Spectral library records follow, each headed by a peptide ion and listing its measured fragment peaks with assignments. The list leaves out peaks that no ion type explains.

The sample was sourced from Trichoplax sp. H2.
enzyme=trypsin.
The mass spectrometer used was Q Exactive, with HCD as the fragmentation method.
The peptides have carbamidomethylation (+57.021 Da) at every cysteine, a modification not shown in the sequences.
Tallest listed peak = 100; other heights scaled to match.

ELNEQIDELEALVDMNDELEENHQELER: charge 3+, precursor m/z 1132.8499
[243.133,20] b2,
[244.091,100] NE internal,
[245.076,25] DE internal,
[258.108,14] EQ internal,
[314.167,19] LEA internal,
[339.164,93] b3-H2O,
[354.137,17] NEQ-H2O internal,
[357.176,31] b3,
[372.149,66] NEQ internal,
[417.245,18] y3,
[468.206,73] b4-H2O,
[485.230,24] LNEQ internal,
[486.217,27] b4,
[546.282,20] y4,
[596.263,24] b5-H2O,
[597.254,32] b5-NH3,
[674.343,25] y5,
[709.345,20] b6-H2O,
[950.901,72] y15(2+),
[953.420,19] b8-H2O,
[1000.429,57] y16(2+),
[1054.486,18] y8,
[1056.972,51] y17(2+),
[1092.486,50] y18(2+),
[1092.992,79] y18(2+) 13C,
[1157.014,22] y19(2+),
[1183.518,31] y9,
[1213.553,27] b10,
[1278.069,19] y21(2+),
[1327.066,26] y22-NH3(2+),
[1335.589,96] y22(2+),
[1383.630,22] y23-NH3(2+),
[1392.151,47] y23(2+),
[1447.635,23] y24-NH3(2+),
[1654.708,24] y13,
[1900.818,24] y15
Conf.: confident

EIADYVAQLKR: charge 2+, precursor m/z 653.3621
[102.055,13] a1,
[136.076,49] imm. Y,
[175.119,32] y1,
[215.139,100] a2,
[225.123,18] b2-H2O,
[243.134,29] b2,
[296.161,14] b3-H2O,
[350.136,10] ADY internal,
[411.184,22] b4-H2O,
[416.297,10] y3,
[439.266,18] y7(2+),
[532.300,19] y9(2+),
[544.355,13] y4,
[615.393,44] y5,
[644.357,10] parent-H2O(2+),
[714.461,27] y6,
[877.526,25] y7,
[992.547,16] y8,
[1063.586,34] y9
Conf.: confident

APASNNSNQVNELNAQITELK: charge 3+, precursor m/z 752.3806
[129.102,71] y1-H2O,
[141.102,27] a2,
[147.113,53] y1,
[169.096,40] b2,
[240.134,31] b3,
[260.196,41] y2,
[371.229,30] y3-H2O,
[490.287,70] y4,
[603.365,38] y5,
[731.425,32] y6,
[802.462,44] y7,
[867.354,31] b9-NH3,
[884.379,39] b9,
[916.505,100] y8,
[1272.664,32] y11
Conf.: confident

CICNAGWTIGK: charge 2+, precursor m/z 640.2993
[129.102,45] y1-H2O,
[130.086,24] y1-NH3,
[133.043,19] a1,
[147.113,41] y1,
[186.123,5] y2-H2O,
[187.108,76] y2-NH3,
[204.134,20] y2,
[246.127,100] a2,
[274.121,18] b2,
[317.218,4] y3,
[418.264,9] y4,
[434.149,4] b3,
[732.404,4] y7,
[846.445,4] y8,
[1006.484,16] y9
Conf.: confident

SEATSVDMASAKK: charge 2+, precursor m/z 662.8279
[129.102,100] y1-H2O,
[130.086,4] y1-NH3,
[145.097,4] AT-CO internal,
[147.113,17] y1,
[173.091,7] AT internal,
[189.087,40] a2,
[217.082,72] b2,
[275.207,11] y2,
[288.120,26] b3,
[371.153,5] b4-H2O,
[433.277,15] y4,
[458.185,4] b5-H2O,
[468.738,4] y9(2+),
[554.785,6] y11(2+),
[654.313,12] parent-NH3(2+),
[750.373,23] y7,
[849.445,19] y8,
[936.469,26] y9,
[1037.521,17] y10,
[1108.563,13] y11
Conf.: probable